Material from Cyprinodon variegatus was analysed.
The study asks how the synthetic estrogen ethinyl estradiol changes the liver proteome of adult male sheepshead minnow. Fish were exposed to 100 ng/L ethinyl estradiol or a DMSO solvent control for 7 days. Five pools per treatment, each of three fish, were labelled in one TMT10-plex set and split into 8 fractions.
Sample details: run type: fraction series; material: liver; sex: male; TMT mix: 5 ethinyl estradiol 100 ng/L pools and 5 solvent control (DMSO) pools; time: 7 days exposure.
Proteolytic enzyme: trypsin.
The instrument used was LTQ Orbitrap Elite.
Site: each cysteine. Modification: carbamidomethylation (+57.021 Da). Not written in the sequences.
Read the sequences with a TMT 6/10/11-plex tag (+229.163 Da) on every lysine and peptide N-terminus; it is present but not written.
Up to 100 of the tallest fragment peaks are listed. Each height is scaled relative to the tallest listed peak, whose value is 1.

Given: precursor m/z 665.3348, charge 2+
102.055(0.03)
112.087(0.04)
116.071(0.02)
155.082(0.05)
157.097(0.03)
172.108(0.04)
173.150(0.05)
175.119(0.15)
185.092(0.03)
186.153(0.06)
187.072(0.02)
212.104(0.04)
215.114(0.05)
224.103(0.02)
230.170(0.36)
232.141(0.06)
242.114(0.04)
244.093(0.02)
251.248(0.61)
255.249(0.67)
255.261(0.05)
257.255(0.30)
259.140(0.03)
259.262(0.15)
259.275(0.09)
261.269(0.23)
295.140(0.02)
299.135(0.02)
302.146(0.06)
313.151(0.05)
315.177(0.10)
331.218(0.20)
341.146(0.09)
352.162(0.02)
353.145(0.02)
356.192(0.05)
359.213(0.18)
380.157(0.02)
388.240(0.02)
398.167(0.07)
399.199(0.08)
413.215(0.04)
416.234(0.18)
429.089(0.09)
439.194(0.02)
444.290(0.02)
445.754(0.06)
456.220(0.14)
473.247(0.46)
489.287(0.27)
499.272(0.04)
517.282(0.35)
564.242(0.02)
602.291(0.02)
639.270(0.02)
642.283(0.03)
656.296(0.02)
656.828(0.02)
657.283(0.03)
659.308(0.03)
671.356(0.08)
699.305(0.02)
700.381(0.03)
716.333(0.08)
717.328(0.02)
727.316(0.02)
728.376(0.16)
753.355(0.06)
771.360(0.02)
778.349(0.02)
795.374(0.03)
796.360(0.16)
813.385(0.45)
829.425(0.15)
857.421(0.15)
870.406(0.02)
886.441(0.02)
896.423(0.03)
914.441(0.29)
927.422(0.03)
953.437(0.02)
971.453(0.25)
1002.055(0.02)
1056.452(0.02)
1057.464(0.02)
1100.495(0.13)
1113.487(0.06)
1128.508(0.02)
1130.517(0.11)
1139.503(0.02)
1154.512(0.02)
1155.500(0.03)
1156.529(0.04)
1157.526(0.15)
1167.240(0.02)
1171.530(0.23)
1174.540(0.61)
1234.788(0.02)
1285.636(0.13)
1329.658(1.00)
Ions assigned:
ion	m/z
y1 +R	175.119
y2 +G	232.141
y5 +GPS	473.247
y6 +E	602.291
y7 +G	659.308
y8 +G	716.333
y9 +P	813.385
y11 +GT	971.453
b1 +E	359.213
b2 +G	416.234
b3 +T	517.282
b5 +PG	671.356
b6 +G	728.376
b7 +E	857.421
b8 +G	914.441
y2-NH3	215.114
y3-NH3	302.146
y4-NH3	399.199
y5-NH3	456.220
y7-NH3	642.283
y8-NH3	699.305
y9-H2O	795.374
y9-NH3	796.360
y11-H2O	953.437
b3-H2O	499.272
b8-H2O	896.423
a1	331.218
a2	388.240
a3	489.287
a6	700.381
a7	829.425
a8	886.441
precursor	1329.658
int PGG	212.104
int GPS-H2O	224.103
int GPS	242.114
int GGE	244.093
int GPSG	299.135
int GTPG	313.151
int PGGE	341.146
int PGGEG	398.167
imm(E)	102.055
imm(R-NH3)	112.087
whole tag	230.170
Match: EGTPGGEGPSGR, 99%
Modified residues: only the fixed ones
Chemical formula: C51[13C]4H89N16[15N]O21
Explained intensity: 55%
Bond coverage: 10 of 11